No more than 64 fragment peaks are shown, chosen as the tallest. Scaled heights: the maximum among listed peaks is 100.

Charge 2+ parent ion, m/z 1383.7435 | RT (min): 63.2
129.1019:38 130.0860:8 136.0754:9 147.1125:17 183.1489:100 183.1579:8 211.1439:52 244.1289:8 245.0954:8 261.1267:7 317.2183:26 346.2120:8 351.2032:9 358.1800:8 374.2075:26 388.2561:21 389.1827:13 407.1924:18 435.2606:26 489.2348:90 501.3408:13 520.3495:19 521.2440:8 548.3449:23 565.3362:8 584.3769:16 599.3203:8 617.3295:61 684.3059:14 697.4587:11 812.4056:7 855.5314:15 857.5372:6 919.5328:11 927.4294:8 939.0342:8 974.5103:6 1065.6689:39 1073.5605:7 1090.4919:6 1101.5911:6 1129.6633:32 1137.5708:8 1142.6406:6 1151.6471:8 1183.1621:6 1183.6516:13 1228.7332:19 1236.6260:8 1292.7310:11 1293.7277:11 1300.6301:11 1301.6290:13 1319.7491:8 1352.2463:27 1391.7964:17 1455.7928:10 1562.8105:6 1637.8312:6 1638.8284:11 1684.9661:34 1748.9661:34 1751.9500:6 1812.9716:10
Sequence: [Gln->pyro-Glu]-QLIPIYDKPM[Oxidation]IYYPISALM[Oxidation]LAGIK - 0.45; alternatively [Gln->pyro-Glu]-QLIPIYDKPM[Oxidation]IYYPISALM[Oxidation]IAGIK - 0.45
Mass alone cannot separate the I and L versions.
Measured neutral mass: 2765.472 Da
What each peak is (first sequence): 129.1019 (y1-18), 130.0860 (y1-17), 136.0754 (immonium Y), 147.1125 (y1), 317.2183 (y3), 388.2561 (y4), 435.2606 (b4), 501.3408 (y5), 520.3495 (a5), 548.3449 (b5), 584.3769 (y6-64), 697.4587 (y7-64), 855.5314 (y9-64), 919.5328 (y9), 1065.6689 (y11-64), 1129.6633 (y11), 1228.7332 (y12-64), 1292.7310 (y12), 1293.7277 (y12 13C), 1391.7964 (y13-64), 1455.7928 (y13), 1637.8312 (b13), 1638.8284 (b13 13C), 1748.9661 (y16-64), 1812.9716 (y16)

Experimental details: Origin (species): Prevotella intermedia ATCC 25611 = DSM 20706. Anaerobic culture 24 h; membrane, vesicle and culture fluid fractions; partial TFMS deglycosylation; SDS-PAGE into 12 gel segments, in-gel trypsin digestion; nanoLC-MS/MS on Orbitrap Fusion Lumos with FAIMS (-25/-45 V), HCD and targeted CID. Sample conditions: strain: ATCC 25611; medium: brain-heart infusion and tryptic soy broth with hemin, vitamin K and cysteine; time: 24 h growth. Proteolysis: trypsin. For these measurements the instrument was Orbitrap Fusion Lumos.